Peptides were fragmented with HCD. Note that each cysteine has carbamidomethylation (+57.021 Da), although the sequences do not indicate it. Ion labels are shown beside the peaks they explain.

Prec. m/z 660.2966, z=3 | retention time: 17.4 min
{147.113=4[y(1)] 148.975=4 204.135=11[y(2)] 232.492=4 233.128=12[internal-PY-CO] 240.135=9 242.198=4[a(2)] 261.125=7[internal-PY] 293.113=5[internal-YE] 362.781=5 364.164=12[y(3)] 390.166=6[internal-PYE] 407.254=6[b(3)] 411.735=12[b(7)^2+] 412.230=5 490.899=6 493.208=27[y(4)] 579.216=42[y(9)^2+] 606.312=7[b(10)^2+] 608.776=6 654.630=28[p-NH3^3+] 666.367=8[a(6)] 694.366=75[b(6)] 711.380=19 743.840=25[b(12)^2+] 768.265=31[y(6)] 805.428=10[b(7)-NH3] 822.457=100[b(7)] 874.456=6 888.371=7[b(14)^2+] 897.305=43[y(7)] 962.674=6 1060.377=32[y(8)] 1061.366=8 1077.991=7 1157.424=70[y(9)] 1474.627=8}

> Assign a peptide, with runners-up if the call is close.
#1 RIHTGEKPYECDECGK [very strong]